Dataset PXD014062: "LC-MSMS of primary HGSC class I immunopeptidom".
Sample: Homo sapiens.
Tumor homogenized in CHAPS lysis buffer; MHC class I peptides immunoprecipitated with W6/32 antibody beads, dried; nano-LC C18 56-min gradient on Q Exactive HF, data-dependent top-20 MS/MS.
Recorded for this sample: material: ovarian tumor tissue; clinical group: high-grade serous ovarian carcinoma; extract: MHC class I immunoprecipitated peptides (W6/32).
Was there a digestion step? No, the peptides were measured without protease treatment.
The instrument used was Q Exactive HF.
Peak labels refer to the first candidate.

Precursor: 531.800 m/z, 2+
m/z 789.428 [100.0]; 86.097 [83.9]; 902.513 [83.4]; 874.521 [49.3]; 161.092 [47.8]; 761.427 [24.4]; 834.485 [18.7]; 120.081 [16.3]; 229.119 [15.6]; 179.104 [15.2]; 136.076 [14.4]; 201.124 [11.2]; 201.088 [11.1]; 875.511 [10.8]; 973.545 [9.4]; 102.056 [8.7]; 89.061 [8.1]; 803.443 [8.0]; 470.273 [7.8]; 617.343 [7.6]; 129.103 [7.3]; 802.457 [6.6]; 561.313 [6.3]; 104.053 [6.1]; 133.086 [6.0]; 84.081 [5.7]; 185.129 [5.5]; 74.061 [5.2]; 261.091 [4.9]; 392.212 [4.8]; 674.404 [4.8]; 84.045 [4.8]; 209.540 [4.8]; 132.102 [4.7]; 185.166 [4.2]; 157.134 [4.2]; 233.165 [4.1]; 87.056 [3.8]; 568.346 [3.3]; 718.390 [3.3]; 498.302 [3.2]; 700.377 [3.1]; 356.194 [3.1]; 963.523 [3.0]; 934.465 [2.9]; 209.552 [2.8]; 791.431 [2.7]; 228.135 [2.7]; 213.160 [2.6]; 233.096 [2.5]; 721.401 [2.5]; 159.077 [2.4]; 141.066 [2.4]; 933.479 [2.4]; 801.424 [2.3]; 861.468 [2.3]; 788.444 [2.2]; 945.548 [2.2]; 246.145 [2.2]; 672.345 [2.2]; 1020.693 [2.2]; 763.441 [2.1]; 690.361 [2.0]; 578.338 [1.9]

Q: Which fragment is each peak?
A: y2 +AA 161.09 | y7 721.40 | y8 +I 834.49 | y9 +E 963.52 | b2 +VE 229.12 | b4 +IR 498.30 | b7 +SGF 789.43 | b8 +L 902.51 | b9 +A 973.55 | a2 201.12 | a7 761.43 | a8 874.52 | a9 945.55 | internal LA-CO 157.13 | internal LA 185.13 | E-H2O immonium 84.05 | L/I immonium 86.10 | E immonium 102.06 | F immonium 120.08

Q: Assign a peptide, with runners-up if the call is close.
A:
  VEIRSGFLAA (confidence 99%)
Another precursor seems to contribute: RIAEFTTNL (2+, m/z 532.79): y1 132.10 | y2 246.15 | b4 470.27 | b5 617.34 | b6 718.39 | b8 933.48